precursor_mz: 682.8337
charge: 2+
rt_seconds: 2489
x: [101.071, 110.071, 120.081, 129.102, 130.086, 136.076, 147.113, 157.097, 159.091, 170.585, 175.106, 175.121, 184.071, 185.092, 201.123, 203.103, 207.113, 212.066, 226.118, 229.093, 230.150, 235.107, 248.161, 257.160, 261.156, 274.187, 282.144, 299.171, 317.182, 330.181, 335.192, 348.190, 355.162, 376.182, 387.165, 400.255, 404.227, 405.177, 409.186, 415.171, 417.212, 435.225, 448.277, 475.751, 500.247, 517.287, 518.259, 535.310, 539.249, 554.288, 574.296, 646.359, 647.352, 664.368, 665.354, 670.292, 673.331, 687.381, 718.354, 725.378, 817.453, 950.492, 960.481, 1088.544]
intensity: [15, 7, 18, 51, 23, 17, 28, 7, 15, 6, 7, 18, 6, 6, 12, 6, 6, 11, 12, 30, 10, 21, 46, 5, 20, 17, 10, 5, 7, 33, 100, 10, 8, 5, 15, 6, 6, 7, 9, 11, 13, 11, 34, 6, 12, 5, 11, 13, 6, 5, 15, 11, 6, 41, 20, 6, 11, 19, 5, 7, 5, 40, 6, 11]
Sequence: NNWPQSATAFTK
Reliability: 90%
Mods: none | Formula: C61H89N17O19 | Calculated monoisotopic mass: 1363.6521 Da | Mass error: +0.6 ppm | Matched intensity: 32% | Cleavages seen: 5 of 11
Fragment matches: 129.102: y1-H2O | 248.161: y2 | 950.492: y9 | 229.093: b2 | 147.113: y1 | 130.086: y1-NH3 | 120.081: immonium F | 101.071: immonium Q | 159.091: immonium W | 415.171: b3 | 212.066: b2-NH3 | 230.150: y2-H2O | 725.378: y7 | 475.751: y9++

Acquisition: organism=Maribacter sp. MAR_2009_72. The protease used was trypsin. Measured on Q Exactive HF (HCD).